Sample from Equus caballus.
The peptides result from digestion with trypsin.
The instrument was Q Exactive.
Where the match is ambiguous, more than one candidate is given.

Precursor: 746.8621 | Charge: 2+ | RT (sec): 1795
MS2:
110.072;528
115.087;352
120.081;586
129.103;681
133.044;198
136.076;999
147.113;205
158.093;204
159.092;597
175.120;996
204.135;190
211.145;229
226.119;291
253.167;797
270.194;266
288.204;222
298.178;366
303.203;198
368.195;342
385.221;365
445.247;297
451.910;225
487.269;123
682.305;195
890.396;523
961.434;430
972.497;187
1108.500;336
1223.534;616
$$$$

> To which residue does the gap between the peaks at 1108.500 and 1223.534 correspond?
gap=115.034; residue=aspartate (D); residue mass=115.027

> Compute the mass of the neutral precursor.
The m/z less the proton mass (1.00728), all multiplied by 2, is 1491.710 Da.

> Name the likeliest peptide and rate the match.
LRDFAGSPQC(+57.02)WR [very strong, 99%]

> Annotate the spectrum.
175.120,y1
253.167,b2-NH3
1223.534,y10
159.092,immonium W
120.081,immonium F
890.396,y7
961.434,y8
385.221,b3
368.195,b3-NH3
1108.500,y9
226.119,PQ internal
270.194,b2
158.093,y1-NH3
133.044,immonium C(cam)
972.497,b9

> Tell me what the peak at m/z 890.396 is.
Ion y7 is the peak at m/z 890.396: the last 7 residues (GSPQCWR), charge 1+.